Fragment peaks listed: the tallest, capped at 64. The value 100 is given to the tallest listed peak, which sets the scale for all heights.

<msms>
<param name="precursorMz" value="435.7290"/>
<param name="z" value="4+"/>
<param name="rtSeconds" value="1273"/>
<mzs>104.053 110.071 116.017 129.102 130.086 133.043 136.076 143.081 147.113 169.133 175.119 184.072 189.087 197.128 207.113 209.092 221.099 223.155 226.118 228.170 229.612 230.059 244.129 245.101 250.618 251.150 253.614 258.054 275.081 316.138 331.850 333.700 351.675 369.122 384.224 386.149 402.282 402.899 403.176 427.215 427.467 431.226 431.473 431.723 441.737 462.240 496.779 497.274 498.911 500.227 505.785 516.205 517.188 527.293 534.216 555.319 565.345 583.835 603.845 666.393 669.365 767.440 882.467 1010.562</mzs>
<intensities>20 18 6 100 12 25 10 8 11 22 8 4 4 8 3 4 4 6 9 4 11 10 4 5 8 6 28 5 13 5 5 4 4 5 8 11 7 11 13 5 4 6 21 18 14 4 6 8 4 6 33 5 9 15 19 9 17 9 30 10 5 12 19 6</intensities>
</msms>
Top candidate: C(cam)NKMPVKDTTYRVK
Assignment confidence: firm
Competing matches: none close
Modified residues: carbamidomethylation on C1
Formula: C74H126N22O22S2
Precursor mass error: +0.6 ppm
Matched intensity: 75%
Cleavages seen: 13 of 13
From protein: Titin (TTN, Q8WZ42)
Residues: 14859-14872
Organism: Homo sapiens
Observed mass: 1738.887 Da
Order taken from the database: none
Fragment ions:
m/z 147.113: y1
m/z 402.282: y3
m/z 565.345: y4
m/z 666.393: y5
m/z 333.700: y5²⁺
m/z 767.440: y6
m/z 384.224: y6²⁺
m/z 882.467: y7
m/z 441.737: y7²⁺
m/z 1010.562: y8
m/z 505.785: y8²⁺
m/z 555.319: y9²⁺
m/z 603.845: y10²⁺
m/z 402.899: y10³⁺
m/z 669.365: y11²⁺
m/z 527.293: y13³⁺
m/z 275.081: b2
m/z 403.176: b3
m/z 534.216: b4
m/z 316.138: b5²⁺
m/z 498.911: b12³⁺
m/z 129.102: y1-H2O
m/z 130.086: y1-NH3
m/z 228.170: y2-H2O
m/z 496.779: y8-H2O²⁺
m/z 497.274: y8-NH3²⁺
m/z 258.054: b2-NH3
m/z 386.149: b3-NH3
m/z 516.205: b4-H2O
m/z 517.188: b4-NH3
m/z 133.043: a1
m/z 431.226: precursor-H2O⁴⁺
m/z 431.473: precursor-NH3⁴⁺
m/z 169.133: int. PV-CO
m/z 197.128: int. PV
m/z 244.129: int. KD
m/z 104.053: imm. M
m/z 136.076: imm. Y
m/z 431.723: precursor-NH3⁴⁺ iso1

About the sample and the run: Species sampled: Homo sapiens. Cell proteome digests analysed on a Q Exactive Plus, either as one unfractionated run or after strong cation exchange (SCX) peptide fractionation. The proteins underwent trypsin digestion. The fragments were produced by HCD.